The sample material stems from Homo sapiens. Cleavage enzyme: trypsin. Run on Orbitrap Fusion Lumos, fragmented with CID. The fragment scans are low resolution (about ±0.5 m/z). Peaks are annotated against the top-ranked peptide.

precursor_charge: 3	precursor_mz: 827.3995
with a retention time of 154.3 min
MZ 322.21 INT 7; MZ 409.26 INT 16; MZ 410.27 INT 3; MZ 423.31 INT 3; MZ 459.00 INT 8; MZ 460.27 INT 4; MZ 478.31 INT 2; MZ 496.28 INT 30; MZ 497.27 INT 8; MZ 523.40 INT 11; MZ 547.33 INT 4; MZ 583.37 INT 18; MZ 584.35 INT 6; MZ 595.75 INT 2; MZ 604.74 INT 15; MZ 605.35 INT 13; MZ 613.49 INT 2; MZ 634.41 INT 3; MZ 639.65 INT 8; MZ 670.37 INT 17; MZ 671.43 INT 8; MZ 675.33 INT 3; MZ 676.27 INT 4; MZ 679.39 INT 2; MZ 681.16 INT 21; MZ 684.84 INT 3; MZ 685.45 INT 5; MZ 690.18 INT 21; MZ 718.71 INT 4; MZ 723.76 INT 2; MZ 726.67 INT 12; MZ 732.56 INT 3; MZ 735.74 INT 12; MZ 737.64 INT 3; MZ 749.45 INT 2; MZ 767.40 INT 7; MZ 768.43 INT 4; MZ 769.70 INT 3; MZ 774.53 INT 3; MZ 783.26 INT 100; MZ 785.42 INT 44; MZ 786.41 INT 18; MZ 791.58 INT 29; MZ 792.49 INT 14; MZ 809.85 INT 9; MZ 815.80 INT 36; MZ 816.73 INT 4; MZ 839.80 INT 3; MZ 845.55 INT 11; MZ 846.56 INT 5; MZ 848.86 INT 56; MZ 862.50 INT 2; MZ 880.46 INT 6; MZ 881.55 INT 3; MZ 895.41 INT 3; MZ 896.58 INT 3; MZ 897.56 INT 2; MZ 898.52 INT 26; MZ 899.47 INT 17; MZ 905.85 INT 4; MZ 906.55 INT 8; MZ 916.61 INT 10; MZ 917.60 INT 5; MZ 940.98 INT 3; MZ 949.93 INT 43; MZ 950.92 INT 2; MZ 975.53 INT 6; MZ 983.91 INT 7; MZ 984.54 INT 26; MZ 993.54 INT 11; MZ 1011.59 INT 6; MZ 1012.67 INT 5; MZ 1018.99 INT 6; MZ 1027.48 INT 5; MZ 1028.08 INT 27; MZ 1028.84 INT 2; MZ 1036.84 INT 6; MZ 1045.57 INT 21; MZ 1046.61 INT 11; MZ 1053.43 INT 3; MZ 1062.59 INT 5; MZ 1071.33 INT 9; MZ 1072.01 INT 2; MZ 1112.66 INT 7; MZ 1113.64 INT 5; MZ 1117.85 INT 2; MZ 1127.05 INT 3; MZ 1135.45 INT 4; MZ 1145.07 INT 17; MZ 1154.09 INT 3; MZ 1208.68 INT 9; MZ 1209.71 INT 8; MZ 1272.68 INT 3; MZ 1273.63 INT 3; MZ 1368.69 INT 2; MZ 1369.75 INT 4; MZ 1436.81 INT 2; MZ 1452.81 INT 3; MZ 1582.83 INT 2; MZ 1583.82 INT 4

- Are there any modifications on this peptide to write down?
  Yes, it is modified: a TMT 6/10/11-plex tag on the N-terminus and carbamidomethylation on C10.

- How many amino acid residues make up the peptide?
  Length: 20 residues.

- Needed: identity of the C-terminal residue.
  R (arginine).

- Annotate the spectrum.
  322.21  y(2)+
409.26  y(3)+
410.27  y(3)+ M+1
459.00  b(7)++
478.31  y(4)-H2O+
496.28  y(4)+
497.27  y(4)+ M+1
523.40  b(8)++
583.37  y(5)+
584.35  y(5)+ M+1
670.37  y(6)+
671.43  y(6)+ M+1
675.33  b(4)+
684.84  b(10)++
726.67  b(11)-H2O++
732.56  b(5)+
735.74  b(11)++
767.40  y(7)-H2O+
783.26  y(13)++ or b(12)-H2O++
785.42  y(7)+
786.41  y(7)+ M+1
809.85  y(14)-NH3++ or y(14)-H2O++
845.55  b(6)+
846.56  b(6)+ M+1
848.86  b(13)++
880.46  y(8)-H2O+
881.55  y(8)-H2O+ M+1
898.52  y(8)+
916.61  b(7)+
917.60  b(7)+ M+1
949.93  b(15)++
1045.57  b(8)+
1046.61  b(8)+ M+1
1071.33  b(18)-H2O++
1112.66  y(10)+
1113.64  y(10)+ M+1
1208.68  b(9)+
1209.71  b(9)+ M+1
1272.68  y(11)+
1368.69  b(10)+
1582.83  b(12)+

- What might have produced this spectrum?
  1. (+229.16)-QTSEGLAEYC(+57.02)TLIDSSSSFR: confident

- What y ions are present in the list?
  y2, y3, y4, y5, y6, y7, y8, y10 and y11.

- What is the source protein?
  Rap guanine nucleotide exchange factor 1 (RAPGEF1, Q13905), residues 949 to 968.